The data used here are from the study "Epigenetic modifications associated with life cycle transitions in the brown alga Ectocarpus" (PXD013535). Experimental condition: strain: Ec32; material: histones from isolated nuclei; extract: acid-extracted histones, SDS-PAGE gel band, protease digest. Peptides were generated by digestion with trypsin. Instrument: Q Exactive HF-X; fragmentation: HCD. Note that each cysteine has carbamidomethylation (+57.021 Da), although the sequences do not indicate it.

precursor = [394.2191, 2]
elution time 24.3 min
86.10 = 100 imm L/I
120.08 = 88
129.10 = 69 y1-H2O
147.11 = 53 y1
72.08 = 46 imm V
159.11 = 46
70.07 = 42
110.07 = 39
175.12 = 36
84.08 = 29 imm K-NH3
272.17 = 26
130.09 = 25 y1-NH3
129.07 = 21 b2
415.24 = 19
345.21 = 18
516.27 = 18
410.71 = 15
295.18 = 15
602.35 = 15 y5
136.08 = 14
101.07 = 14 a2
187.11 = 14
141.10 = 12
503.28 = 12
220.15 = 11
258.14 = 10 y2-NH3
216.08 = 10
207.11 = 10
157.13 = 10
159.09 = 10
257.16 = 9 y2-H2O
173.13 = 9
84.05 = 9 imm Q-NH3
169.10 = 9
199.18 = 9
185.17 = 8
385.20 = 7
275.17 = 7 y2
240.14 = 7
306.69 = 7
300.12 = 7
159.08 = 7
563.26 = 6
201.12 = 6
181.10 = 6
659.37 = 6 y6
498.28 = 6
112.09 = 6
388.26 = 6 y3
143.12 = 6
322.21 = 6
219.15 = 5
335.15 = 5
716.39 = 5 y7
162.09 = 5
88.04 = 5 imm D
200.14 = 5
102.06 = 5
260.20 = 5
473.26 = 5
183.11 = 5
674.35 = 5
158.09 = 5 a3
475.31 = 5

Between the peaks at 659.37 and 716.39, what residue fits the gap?
Delta = 57.02; match: glycine (G) (residue mass 57.02).

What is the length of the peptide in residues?
Residue count: 8.

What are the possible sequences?
AGGVDLQK
Confidence: firm
Other contenders: none